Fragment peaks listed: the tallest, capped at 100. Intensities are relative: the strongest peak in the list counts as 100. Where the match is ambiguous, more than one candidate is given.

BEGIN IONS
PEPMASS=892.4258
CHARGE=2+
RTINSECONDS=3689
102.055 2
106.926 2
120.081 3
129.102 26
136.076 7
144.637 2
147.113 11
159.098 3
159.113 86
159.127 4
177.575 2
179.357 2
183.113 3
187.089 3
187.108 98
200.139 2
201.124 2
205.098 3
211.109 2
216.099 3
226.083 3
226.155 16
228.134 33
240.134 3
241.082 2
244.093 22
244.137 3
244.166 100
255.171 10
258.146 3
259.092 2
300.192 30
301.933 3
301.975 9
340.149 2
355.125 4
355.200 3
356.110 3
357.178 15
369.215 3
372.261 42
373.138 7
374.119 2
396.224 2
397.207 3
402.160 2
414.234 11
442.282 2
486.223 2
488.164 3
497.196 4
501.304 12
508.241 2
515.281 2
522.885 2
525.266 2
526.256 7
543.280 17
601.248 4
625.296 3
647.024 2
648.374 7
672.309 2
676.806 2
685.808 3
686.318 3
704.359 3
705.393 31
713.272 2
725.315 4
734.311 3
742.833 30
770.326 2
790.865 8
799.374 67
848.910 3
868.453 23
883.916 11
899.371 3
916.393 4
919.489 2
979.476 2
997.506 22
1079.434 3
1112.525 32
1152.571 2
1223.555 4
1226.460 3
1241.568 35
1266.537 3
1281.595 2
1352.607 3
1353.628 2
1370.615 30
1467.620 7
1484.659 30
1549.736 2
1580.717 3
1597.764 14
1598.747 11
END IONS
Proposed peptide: SVLNEEDEYGFEKPK (prob. 99%)
Formula: C79H118N18O29
Precursor error: +3.3 ppm
Share of listed intensity explained: 88%
Cleavages seen: 14 of 14
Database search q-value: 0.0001
Annotated peaks: y2 at 244.166, b2 at 187.108, a2 at 159.113, y13²⁺ at 799.374, y3 at 372.261, y10 at 1241.568, internal LN at 228.134, y9 at 1112.525, y6 at 705.393, y12 at 1484.659, y11 at 1370.615, y12²⁺ at 742.833, b3 at 300.192, y1-H2O at 129.102, y7 at 868.453, internal NE at 244.093, y8 at 997.506, b5 at 543.280, y2-H2O at 226.155, internal LNE at 357.178, y4 at 501.304, precursor-NH3²⁺ at 883.916, y1 at 147.113, b4 at 414.234, y13-NH3²⁺ at 790.865, b5-NH3 at 526.256, internal NEE at 373.138, immonium Y at 136.076, y5 at 648.374, y12-NH3 at 1467.620, y10-H2O at 1223.555, internal NEE-H2O at 355.125, b8 at 916.393, y11²⁺ at 685.808, internal EKP at 355.200, b4-NH3 at 397.207, internal GF at 205.098, internal EK-H2O at 240.134, internal NE-CO at 216.099, immonium F at 120.081, internal NEED at 488.164, y12-NH3²⁺ at 734.311, b8-NH3 at 899.371, internal EK at 258.146, internal EED-H2O at 356.110, y13-NH3 at 1580.717, y11-H2O at 1352.607, internal NE-H2O at 226.083, y14²⁺ at 848.910, a5 at 515.281, internal EE at 259.092, b5-H2O at 525.266, internal LNEE at 486.223, immonium E at 102.055, internal LN-CO at 200.139, internal EED at 374.119, y8-H2O at 979.476, b4-H2O at 396.224, b7-NH3 at 770.326, y11-H2O²⁺ at 676.806, internal EE-H2O at 241.082

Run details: In terms of species, the sample is from Arabidopsis thaliana. Conditions of this sample: strain: Columbia-0; genotype: wild type. The proteins were cleaved with trypsin. Acquired on Q Exactive HF with HCD.